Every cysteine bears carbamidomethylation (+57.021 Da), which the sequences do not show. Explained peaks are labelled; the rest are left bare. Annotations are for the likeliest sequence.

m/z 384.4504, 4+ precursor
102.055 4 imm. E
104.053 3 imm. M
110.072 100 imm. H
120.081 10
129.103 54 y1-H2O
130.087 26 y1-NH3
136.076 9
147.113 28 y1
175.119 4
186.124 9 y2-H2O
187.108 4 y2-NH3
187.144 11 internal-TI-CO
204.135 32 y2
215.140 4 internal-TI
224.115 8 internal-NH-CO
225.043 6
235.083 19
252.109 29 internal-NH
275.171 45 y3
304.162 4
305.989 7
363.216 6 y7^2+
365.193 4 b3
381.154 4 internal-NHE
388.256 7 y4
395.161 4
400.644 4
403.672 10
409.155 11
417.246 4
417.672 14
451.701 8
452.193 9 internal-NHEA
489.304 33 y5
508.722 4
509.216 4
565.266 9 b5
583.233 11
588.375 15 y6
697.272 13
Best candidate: INHEAMNHVTIAGK [0.99]
Mods: none | Chemical formula: C65H107N21O20S | Calculated mass: 1533.7722 Da | Mass error: +0.2 ppm | Intensity explained: 76% | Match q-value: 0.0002 | Protein: Diaminopimelate decarboxylase (lysA, Q188C1) | Location: 345-358 | Organism: Clostridioides difficile | Measured neutral mass: 1533.772 Da

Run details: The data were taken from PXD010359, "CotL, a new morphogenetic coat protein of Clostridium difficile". The sample was prepared from Clostridioides difficile 630. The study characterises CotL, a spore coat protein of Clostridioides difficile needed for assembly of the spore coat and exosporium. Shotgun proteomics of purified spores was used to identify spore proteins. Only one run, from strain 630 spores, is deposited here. Conditions of this sample: strain: 630; material: spores; extract: total spore proteins, urea 8 M. Cleaved with trypsin. Instrument: Q Exactive HF (fragmentation by HCD).